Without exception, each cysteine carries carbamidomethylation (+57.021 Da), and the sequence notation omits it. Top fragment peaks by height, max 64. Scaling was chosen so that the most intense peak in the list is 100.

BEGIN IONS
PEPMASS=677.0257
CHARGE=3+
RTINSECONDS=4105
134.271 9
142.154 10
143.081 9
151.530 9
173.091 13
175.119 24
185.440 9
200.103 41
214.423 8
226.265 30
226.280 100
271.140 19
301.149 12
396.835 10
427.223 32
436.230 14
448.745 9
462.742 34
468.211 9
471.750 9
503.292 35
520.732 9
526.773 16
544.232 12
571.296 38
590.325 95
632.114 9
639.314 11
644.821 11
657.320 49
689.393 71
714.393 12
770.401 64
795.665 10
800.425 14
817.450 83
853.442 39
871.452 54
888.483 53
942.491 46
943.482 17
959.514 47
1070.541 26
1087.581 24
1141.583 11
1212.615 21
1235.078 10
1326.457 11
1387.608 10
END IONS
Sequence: REEEILTAQAAQVSSQIR
Chance of being right: 99%
Modifications: none
Molecular formula: C84H145N27O31
Calculated mass: 2028.0600 Da
Precursor mass error: -2.3 ppm
Backbone bonds with an ion: 12 of 17
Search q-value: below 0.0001
Protein match: Uncharacterized protein (CHLRE_01g001100v5, A0A2K3E4N7)
Measured neutral mass: 2028.055 Da
Residues the ladder does not order: R1-E4, S15-I17
Peak assignments: 143.08: internal AA, 173.09: internal TA, 175.12: y(1), 200.10: internal AQ, 271.14: internal AQA, 301.15: internal TAQ, 427.22: b(7)-18^2+, 436.23: b(7)^2+, 462.74: b(8)-18^2+, 471.75: b(8)^2+, 503.29: y(4), 526.77: b(9)-18^2+, 544.23: b(4), 571.30: b(10)^2+, 590.33: y(5), 639.31: b(5)-18, 657.32: b(5), 689.39: y(6), 770.40: b(6), 800.43: y(7)-17, 817.45: y(7), 853.44: b(7)-18, 871.45: b(7), 888.48: y(8), 942.49: b(8), 959.51: y(9), 1070.54: b(9), 1087.58: y(10), 1141.58: b(10), 1212.62: b(11)

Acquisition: The study covers Synechocystis sp. PCC 6803 and Chlamydomonas reinhardtii. Experimental condition: extract: co-immunoprecipitation eluate, in-gel trypsin digest. Proteins were subjected to digestion with trypsin. The method of fragmentation was HCD.